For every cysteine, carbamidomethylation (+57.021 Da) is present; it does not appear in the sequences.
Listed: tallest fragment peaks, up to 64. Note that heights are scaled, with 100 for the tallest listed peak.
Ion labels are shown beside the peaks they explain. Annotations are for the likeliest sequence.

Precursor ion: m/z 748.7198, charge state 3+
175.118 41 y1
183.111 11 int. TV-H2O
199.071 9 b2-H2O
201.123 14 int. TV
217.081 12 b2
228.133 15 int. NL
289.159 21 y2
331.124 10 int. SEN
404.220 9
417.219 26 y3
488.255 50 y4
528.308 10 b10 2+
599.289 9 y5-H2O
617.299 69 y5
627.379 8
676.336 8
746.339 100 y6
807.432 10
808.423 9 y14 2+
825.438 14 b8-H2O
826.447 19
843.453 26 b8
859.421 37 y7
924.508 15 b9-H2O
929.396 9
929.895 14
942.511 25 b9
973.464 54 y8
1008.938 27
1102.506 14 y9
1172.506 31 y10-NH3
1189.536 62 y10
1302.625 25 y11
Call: ESVKQGITVLSENLEEAQNR (confidence 99%)
Calculated monoisotopic mass: 2243.1394 Da | Precursor error: -0.8 ppm | Cleavages seen: 14 of 19 | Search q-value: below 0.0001 | Protein match: Lysozyme family protein (IGS65_002845, A0AAX1K456) | Species: Streptococcus mutans | Measured neutral mass: 2243.138 Da | Residues whose order the peaks leave open: E1-S2, V3-G6, I7-T8

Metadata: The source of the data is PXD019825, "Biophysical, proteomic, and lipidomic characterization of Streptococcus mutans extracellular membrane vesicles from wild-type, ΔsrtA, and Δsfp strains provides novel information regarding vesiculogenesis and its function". The origin of the sample is Streptococcus mutans serotype C. Proteolysis: trypsin. The measurements were made on Q Exactive HF.